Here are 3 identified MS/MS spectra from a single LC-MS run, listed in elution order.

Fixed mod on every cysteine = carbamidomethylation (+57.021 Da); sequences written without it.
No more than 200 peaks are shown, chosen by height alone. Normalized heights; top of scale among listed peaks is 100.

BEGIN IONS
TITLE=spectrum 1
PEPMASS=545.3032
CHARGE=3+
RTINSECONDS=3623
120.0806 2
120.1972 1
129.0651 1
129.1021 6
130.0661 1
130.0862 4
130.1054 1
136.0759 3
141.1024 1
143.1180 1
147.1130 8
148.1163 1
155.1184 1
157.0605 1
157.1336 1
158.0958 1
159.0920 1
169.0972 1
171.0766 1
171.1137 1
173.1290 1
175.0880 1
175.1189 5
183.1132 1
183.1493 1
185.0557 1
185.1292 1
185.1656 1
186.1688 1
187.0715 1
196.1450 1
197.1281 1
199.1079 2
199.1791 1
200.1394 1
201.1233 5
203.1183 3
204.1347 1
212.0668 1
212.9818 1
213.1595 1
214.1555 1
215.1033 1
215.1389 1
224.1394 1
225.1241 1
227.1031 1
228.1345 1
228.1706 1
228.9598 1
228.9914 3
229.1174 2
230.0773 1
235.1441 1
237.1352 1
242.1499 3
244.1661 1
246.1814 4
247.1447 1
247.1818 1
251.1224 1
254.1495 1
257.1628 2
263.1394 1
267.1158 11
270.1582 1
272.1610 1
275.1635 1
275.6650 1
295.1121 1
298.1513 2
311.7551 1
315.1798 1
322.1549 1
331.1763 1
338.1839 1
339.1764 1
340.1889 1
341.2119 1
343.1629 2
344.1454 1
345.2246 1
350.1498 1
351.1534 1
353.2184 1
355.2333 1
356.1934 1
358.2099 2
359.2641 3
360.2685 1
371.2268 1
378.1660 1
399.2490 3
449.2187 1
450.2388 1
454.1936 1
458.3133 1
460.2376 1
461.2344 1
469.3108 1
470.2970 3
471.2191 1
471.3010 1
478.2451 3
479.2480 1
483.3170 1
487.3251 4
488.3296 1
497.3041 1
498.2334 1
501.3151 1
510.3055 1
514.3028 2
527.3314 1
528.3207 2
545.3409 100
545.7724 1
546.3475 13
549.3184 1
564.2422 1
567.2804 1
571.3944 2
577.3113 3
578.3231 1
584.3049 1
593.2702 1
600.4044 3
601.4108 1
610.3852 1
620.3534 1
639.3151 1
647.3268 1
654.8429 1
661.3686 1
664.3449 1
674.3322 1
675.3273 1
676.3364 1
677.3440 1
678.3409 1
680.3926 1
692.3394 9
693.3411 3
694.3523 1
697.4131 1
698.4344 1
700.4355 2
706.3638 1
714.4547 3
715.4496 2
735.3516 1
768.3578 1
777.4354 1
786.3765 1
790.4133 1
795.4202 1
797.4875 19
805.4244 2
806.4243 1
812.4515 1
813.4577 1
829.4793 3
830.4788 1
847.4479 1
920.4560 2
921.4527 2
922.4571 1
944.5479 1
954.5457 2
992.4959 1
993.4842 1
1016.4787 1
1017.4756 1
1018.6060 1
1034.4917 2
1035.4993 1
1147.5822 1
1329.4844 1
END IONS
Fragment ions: 147.1130 = y1, 246.1814 = y2, 359.2641 = y3, 487.3251 = y4, 244.1661 = y4(2+), 600.4044 = y5, 714.4547 = y6, 829.4793 = y7, 315.1798 = b2, 158.0958 = b2(2+), 478.2451 = b3, 577.3113 = b4, 692.3394 = b5, 805.4244 = b6, 920.4560 = b7, 1034.4917 = b8, 1147.5822 = b9, 129.1021 = y1-H2O, 130.0862 = y1-NH3, 228.1706 = y2-H2O, 469.3108 = y4-H2O, 470.2970 = y4-NH3, 697.4131 = y6-NH3, 812.4515 = y7-NH3, 298.1513 = b2-NH3, 460.2376 = b3-H2O, 674.3322 = b5-H2O, 1016.4787 = b8-H2O, 1017.4756 = b8-NH3, 549.3184 = a4, 664.3449 = a5, 777.4354 = a6, 343.1629 = LDN internal, 344.1454 = DLD internal, 355.2333 = IQI internal, 356.1934 = NIQ internal, 378.1660 = YVD internal, 449.2187 = WYV internal, 471.2191 = DNIQ internal, 564.2422 = WYVD internal, 136.0759 = imm. Y, 159.0920 = imm. W, 130.1054 = y1-H2O M+1, 148.1163 = y1 M+1, 360.2685 = y3 M+1, 471.3010 = y4-NH3 M+1, 479.2480 = b3 M+1, 488.3296 = y4 M+1, 601.4108 = y5 M+1, 693.3411 = b5 M+1, 806.4243 = b6 M+1, 813.4577 = y7-NH3 M+1, 830.4788 = y7 M+1, 921.4527 = b7 M+1, 922.4571 = b7 M+2, 1035.4993 = b8 M+1
Assignment: KWYVDLDNIQIVK - firm
Molecular formula: C77H120N18O21
Peptide ends: one end was not made by the enzyme

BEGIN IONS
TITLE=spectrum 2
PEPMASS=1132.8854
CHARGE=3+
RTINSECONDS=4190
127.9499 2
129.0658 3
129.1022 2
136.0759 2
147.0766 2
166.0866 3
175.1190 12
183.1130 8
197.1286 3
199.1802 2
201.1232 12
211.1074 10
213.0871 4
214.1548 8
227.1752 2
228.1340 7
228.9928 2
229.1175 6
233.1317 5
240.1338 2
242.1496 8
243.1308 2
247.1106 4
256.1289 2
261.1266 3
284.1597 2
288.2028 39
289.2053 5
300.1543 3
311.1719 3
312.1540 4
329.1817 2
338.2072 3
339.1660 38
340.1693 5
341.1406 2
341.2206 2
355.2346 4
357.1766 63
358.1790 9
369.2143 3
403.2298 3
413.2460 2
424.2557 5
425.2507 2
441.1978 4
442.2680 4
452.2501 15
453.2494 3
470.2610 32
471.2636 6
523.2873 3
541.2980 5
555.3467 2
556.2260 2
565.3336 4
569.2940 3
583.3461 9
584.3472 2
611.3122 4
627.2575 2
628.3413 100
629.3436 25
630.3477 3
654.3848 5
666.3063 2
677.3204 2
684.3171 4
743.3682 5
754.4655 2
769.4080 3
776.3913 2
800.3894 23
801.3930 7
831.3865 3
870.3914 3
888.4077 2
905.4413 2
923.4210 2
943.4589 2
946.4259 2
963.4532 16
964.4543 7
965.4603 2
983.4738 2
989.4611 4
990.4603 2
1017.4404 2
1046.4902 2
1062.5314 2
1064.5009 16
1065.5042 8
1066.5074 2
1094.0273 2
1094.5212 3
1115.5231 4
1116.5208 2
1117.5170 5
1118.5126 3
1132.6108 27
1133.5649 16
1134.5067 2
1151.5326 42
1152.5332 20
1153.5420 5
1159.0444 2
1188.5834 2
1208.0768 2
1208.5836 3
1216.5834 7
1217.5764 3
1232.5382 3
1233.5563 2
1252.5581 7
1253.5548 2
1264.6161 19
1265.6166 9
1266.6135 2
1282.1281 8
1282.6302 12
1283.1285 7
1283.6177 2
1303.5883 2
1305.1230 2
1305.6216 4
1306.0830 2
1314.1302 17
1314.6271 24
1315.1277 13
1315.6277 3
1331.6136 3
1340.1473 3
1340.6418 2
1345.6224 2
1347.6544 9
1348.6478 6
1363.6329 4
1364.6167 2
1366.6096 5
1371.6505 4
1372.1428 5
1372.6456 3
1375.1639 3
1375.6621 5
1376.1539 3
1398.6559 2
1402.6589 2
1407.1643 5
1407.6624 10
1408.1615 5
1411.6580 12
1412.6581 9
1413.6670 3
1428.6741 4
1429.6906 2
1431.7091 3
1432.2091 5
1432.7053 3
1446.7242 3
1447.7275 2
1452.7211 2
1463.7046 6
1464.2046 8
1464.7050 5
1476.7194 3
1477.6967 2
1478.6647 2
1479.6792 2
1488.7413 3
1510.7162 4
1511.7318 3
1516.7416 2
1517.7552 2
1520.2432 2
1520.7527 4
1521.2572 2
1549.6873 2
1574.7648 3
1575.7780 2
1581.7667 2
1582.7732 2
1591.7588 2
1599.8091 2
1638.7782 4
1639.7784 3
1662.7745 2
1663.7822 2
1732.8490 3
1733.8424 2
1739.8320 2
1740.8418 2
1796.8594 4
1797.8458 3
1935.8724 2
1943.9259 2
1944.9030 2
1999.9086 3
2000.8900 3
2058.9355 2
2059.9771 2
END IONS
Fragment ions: 175.1190 = y1, 288.2028 = y2, 403.2298 = y3, 628.3413 = y5, 743.3682 = y6, 800.3894 = y7, 963.4532 = y8, 1064.5009 = y9, 1151.5326 = y10, 1264.6161 = y11, 1411.6580 = y12, 1510.7162 = y13, 1581.7667 = y14, 1638.7782 = y15, 1739.8320 = y16, 1796.8594 = y17, 1943.9259 = y18, 2058.9355 = y19, 1094.0273 = y20(2+), 1208.0768 = y22(2+), 1314.1302 = y24(2+), 1407.1643 = y26(2+), 1463.7046 = y27(2+), 1520.2432 = y28(2+), 229.1175 = b2, 357.1766 = b3, 470.2610 = b4, 583.3461 = b5, 654.3848 = b6, 769.4080 = b7, 1452.7211 = b13, 943.4589 = b18(2+), 611.3122 = y5-NH3, 946.4259 = y8-NH3, 1046.4902 = y9-H2O, 1134.5067 = y10-NH3, 1347.6544 = y12-CH4SO, 1446.7242 = y13-CH4SO, 1517.7552 = y14-CH4SO, 1732.8490 = y17-CH4SO, 1305.1230 = y24-H2O(2+), 211.1074 = b2-H2O, 339.1660 = b3-H2O, 452.2501 = b4-H2O, 565.3336 = b5-H2O, 201.1232 = a2, 329.1817 = a3, 442.2680 = a4, 555.3467 = a5, 129.0658 = GA internal, 199.1802 = II-CO internal, 213.0871 = DP internal, 214.1548 = QI-CO internal, 227.1752 = II internal, 228.1340 = VQ internal, 233.1317 = M(ox)I-CO internal, 242.1496 = QI internal, 247.1106 = VM(ox) internal, 261.1266 = M(ox)I internal, 300.1543 = IAD internal, 312.1540 = PDV internal, 341.2206 = VQI internal, 355.2346 = QII internal, 441.1978 = PDVE internal, 569.2940 = PDVEK internal, 684.3171 = PDVEKD internal, 136.0759 = imm. Y, 289.2053 = y2 M+1, 340.1693 = b3-H2O M+1, 358.1790 = b3 M+1, 453.2494 = b4-H2O M+1, 471.2636 = b4 M+1, 584.3472 = b5 M+1, 629.3436 = y5 M+1, 630.3477 = y5 M+2, 801.3930 = y7 M+1, 964.4543 = y8 M+1, 965.4603 = y8 M+2, 1065.5042 = y9 M+1, 1066.5074 = y9 M+2, 1094.5212 = y20(2+) M+1, 1152.5332 = y10 M+1, 1153.5420 = y10 M+2, 1208.5836 = y22(2+) M+1, 1265.6166 = y11 M+1, 1266.6135 = y11 M+2, 1305.6216 = y24-H2O(2+) M+1, 1314.6271 = y24(2+) M+1, 1315.1277 = y24(2+) M+2, 1315.6277 = y24(2+) M+3, 1348.6478 = y12-CH4SO M+1, 1407.6624 = y26(2+) M+1, 1408.1615 = y26(2+) M+2, 1412.6581 = y12 M+1, 1413.6670 = y12 M+2, 1447.7275 = y13-CH4SO M+1, 1464.2046 = y27(2+) M+1, 1464.7050 = y27(2+) M+2, 1511.7318 = y13 M+1, 1520.7527 = y28(2+) M+1, 1521.2572 = y28(2+) M+2, 1582.7732 = y14 M+1, 1639.7784 = y15 M+1, 1733.8424 = y17-CH4SO M+1, 1740.8418 = y16 M+1
Assignment: EVQIIADPDVEKDFGTGAVM(ox)ISTYGDPQDIR as its M+1 isotope - firm
Molecular formula: C147H231N37O53S

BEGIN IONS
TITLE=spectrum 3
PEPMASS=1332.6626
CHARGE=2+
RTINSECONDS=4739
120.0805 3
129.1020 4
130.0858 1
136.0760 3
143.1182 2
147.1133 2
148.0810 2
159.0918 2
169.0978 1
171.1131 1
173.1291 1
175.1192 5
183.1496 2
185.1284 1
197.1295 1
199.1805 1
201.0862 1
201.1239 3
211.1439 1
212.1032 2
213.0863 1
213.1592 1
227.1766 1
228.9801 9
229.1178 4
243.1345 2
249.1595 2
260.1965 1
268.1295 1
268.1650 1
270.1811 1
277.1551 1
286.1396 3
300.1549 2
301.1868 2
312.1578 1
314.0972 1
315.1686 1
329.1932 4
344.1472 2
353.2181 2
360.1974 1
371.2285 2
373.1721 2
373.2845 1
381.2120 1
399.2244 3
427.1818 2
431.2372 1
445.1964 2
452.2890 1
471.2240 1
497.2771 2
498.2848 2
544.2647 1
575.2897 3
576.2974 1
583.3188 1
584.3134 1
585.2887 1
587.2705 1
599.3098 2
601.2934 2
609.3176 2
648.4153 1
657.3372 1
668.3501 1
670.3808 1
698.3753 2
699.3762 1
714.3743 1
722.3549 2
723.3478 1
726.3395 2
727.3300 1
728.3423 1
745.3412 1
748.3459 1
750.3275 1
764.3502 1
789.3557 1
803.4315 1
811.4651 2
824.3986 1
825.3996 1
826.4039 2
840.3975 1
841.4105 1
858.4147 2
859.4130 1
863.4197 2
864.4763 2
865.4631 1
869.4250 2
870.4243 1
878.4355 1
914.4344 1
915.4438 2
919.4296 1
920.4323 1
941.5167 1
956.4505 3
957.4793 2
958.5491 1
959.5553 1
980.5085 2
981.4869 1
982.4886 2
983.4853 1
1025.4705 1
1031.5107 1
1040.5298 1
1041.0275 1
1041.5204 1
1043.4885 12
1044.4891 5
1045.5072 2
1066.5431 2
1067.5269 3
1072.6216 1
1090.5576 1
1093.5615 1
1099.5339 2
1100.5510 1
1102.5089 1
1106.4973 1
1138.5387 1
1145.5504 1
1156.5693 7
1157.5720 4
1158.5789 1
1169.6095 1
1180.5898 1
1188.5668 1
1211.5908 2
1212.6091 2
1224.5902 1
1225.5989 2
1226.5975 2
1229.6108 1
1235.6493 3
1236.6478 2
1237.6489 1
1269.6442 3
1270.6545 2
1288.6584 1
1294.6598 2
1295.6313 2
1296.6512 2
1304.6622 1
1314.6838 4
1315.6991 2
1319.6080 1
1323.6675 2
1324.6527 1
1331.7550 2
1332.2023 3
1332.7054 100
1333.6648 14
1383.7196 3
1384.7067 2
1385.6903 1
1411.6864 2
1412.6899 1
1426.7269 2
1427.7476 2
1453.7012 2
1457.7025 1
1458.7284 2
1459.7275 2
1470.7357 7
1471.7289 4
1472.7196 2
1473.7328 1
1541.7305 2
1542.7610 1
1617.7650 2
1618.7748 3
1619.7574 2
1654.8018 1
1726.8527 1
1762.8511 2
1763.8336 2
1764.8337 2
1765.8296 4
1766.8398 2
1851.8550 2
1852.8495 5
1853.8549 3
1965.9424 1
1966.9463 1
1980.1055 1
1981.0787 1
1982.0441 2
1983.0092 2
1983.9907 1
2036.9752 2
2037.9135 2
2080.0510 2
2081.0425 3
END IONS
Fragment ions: 147.1133 = y1, 260.1965 = y2, 373.2845 = y3, 648.4153 = y5, 864.4763 = y7, 1066.5431 = y9, 1294.6598 = y11, 1457.7025 = y12, 1617.7650 = y13, 1851.8550 = y15, 229.1178 = b2, 286.1396 = b3, 399.2244 = b4, 498.2848 = b5, 698.3753 = b7, 811.4651 = b8, 129.1020 = y1-H2O, 130.0858 = y1-NH3, 1180.5898 = y20-NH3(2+), 268.1295 = b3-H2O, 381.2120 = b4-H2O, 609.3176 = b6-H2O, 201.1239 = a2, 371.2285 = a4, 670.3808 = a7, 120.0805 = imm. F, 136.0760 = imm. Y, 699.3762 = b7 M+1, 1618.7748 = y13 M+1, 1852.8495 = y15 M+1, 1853.8549 = y15 M+2
Assignment: EVGLVEALSFCYDISDTDFQILK as its M+2 isotope - good
Molecular formula: C120H184N26O40S

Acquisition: The digesting enzyme was trypsin. Instrument used: Orbitrap Exploris 480. Fragmentation used: HCD.